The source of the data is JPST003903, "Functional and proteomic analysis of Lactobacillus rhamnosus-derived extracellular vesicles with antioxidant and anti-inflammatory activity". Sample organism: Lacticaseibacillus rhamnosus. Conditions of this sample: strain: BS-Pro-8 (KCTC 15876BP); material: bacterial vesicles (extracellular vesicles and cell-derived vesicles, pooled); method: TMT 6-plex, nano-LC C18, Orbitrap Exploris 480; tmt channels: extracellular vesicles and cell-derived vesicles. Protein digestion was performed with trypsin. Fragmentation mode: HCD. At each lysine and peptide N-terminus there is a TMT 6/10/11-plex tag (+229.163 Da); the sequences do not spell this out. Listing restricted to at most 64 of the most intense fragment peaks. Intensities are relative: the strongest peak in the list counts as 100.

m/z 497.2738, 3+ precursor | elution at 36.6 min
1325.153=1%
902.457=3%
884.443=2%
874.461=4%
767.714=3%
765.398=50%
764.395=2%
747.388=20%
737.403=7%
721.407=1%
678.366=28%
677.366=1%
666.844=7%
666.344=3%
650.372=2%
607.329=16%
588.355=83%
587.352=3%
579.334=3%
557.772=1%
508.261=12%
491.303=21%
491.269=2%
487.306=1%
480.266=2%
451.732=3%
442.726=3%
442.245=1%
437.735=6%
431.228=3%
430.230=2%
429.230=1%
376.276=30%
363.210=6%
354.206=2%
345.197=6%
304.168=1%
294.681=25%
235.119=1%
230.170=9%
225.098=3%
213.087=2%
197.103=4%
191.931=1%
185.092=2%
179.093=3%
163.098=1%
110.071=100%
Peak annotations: y1 at 376.276 | y2 at 491.303 | y3 at 588.355 | y3(2+) at 294.681 | y4(2+) at 363.210 | y6(2+) at 442.245 | b1 at 345.197 | b2 at 508.261 | b3 at 607.329 | b4 at 678.366 | b5 at 765.398 | b6 at 902.457 | b6(2+) at 451.732 | b8(2+) at 557.772 | y4-H2O(2+) at 354.206 | b5-H2O at 747.388 | b6-H2O at 884.443 | b6-H2O(2+) at 442.726 | a2 at 480.266 | a3 at 579.334 | a4 at 650.372 | a5 at 737.403 | a6 at 874.461 | parent-H2O(3+) at 491.269 | internal PD-CO at 185.092 | internal SH-CO at 197.103 | internal PD at 213.087 | internal SH at 225.098 | internal HP at 235.119 | immonium H at 110.071 | whole tag at 230.170
Candidates:
#1 DYVASHPDK - almost certain
PTMs: only the fixed ones; Theoretical neutral mass: 1488.7978 Da; Explained intensity: 92%; Bonds covered: 8 of 8; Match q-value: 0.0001; Precursor neutral mass: 1488.800 Da; Order not fixed by the main ion series: none